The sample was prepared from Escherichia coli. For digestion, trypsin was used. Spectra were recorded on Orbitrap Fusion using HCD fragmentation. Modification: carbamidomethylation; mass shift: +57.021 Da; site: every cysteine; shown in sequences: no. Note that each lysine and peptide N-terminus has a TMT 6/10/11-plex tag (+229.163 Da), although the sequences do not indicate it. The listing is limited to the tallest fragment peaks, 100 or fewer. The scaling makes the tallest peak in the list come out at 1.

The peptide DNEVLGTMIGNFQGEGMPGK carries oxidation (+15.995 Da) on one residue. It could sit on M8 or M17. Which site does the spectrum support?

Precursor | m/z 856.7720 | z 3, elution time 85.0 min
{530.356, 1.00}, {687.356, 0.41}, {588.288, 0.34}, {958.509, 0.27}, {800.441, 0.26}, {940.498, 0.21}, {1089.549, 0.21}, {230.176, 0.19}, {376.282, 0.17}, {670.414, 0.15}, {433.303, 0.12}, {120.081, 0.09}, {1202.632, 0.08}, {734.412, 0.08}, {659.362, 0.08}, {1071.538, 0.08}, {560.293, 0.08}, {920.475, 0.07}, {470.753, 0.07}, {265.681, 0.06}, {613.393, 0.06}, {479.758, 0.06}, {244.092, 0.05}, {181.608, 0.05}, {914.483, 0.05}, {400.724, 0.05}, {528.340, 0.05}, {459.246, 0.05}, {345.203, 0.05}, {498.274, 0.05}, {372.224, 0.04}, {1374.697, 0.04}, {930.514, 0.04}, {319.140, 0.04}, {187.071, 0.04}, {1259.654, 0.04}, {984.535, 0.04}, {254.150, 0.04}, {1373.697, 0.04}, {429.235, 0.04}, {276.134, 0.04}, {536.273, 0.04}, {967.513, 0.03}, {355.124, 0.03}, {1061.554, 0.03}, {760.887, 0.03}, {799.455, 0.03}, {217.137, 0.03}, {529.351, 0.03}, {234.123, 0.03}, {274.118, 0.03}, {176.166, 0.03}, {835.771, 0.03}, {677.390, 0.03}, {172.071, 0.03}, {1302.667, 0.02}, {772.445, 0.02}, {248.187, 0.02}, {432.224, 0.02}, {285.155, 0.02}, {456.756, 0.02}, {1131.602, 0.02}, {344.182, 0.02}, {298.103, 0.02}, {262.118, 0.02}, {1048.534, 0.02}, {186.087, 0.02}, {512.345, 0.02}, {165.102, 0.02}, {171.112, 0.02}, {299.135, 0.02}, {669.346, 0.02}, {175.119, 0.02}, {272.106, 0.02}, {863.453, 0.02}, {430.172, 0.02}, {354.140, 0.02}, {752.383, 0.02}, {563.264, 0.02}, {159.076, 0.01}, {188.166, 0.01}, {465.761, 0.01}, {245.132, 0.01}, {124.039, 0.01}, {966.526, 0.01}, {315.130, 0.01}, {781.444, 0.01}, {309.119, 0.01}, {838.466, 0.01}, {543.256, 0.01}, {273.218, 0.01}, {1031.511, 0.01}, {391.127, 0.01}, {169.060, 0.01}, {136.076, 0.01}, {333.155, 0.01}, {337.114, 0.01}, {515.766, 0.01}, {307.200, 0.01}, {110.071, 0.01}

M17 fits y5 at 734.412, b8 at 1089.549 and b9 at 1202.632; the alternative, M8, fails to. The position is M17, as in DNEVLGTMIGNFQGEGM(+15.99)PGK.

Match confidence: 99%
Marked peaks: 530.36 [y3] | 687.36 [b4] | 588.29 [b3] | 958.51 [b7] | 800.44 [b5] | 940.50 [b7-18] | 1089.55 [b8] | 376.28 [y1] | 670.41 [y5-64] | 433.30 [y2] | 120.08 [immonium F] | 1202.63 [b9] | 734.41 [y5] | 659.36 [a4] | 1071.54 [b8-18] | 560.29 [a3] | 920.48 [y7] | 265.68 [y3^2] | 613.39 [y4-64] | 244.09 [NE internal] | 459.25 [b2] | 345.20 [b1] | 1374.70 [b11+i] | 930.51 [a7] | 319.14 [GNF internal] | 187.07 [GE internal] | 1259.65 [b10] | 984.54 [y8-64] | 1373.70 [b11] | 276.13 [FQ internal] | 1061.55 [a8] | 799.46 [y6-64] | 217.14 [MI-28 internal] | 234.12 [NF-28 internal] | 677.39 [y4] | 172.07 [GN internal] | 1302.67 [y11-64] | 772.45 [a5] | 432.22 [y6^2] | 285.16 [IGN internal] | 1131.60 [y9-64] | 262.12 [NF internal] | 1048.53 [y8] | 186.09 [QG internal] | 512.35 [y3-18] | 171.11 [LG internal] | 669.35 [b4-18] | 863.45 [y6] | 159.08 [GT internal] | 245.13 [MI internal] | 315.13 [QGE internal] | 1031.51 [y8-17] | 169.06 [GE-18 internal] | 333.16 [FQG internal] | 515.77 [y8-18^2]